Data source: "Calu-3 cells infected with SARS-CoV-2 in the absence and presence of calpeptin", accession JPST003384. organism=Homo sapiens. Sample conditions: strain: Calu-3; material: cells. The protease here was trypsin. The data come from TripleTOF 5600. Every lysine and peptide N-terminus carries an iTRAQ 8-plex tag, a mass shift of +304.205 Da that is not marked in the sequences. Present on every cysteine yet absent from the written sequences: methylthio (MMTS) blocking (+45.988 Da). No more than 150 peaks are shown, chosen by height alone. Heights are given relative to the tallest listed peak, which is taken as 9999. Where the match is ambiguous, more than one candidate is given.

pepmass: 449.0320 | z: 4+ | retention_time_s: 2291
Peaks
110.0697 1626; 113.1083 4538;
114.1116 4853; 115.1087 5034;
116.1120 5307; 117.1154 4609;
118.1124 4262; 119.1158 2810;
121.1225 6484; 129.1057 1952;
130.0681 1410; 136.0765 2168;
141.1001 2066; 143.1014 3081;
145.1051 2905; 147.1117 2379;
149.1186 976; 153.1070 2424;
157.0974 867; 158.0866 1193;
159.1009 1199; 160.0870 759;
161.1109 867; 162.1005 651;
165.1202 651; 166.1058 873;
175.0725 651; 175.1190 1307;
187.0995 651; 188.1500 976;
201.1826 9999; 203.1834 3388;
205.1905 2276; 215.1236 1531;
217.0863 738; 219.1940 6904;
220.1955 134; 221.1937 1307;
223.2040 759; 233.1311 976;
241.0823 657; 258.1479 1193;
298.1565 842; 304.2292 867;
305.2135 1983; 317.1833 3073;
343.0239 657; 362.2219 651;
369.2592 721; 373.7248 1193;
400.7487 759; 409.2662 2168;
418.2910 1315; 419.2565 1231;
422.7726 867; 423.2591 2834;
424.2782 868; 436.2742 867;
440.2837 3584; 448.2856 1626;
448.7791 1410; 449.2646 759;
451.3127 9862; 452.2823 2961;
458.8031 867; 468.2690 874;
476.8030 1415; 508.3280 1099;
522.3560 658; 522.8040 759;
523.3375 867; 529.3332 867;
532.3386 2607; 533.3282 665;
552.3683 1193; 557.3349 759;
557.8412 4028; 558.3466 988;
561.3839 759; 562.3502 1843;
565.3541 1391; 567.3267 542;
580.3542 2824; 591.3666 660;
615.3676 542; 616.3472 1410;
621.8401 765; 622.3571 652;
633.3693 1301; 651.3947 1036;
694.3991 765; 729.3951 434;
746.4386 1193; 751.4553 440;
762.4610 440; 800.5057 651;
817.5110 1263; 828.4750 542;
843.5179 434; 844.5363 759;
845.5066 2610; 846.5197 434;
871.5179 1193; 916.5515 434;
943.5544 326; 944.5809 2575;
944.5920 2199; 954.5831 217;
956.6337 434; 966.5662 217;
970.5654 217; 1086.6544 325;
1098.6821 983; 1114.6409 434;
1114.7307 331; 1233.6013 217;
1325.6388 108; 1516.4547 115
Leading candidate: GRDIVVLGVEK
Probability correct: 0.99
Next best: none found
Mods: only the fixed ones
Elemental formula: C66[13C]14H141N21[15N]2O22
Theoretical neutral mass: 1792.1032 Da
Error: -2.4 ppm
Matched intensity: 39%
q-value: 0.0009
Observed mass: 1792.099 Da
Residues the ladder does not order: G1-D3
Fragment annotation:
113.1083	reporter
114.1116	reporter
115.1087	reporter
116.1120	reporter
117.1154	reporter
118.1124	reporter
119.1158	reporter
121.1225	reporter
317.1833	b3 2+
373.7248	b4 2+
423.2591	b5 2+
451.3127	y1
529.3332	b7 2+
557.8412	b8 2+
558.3466	b8 2+ iso1
562.3502	y2-H2O
580.3542	y2
633.3693	b3
746.4386	b4
817.5110	a5
828.4750	b5-NH3
845.5066	b5
944.5809	b6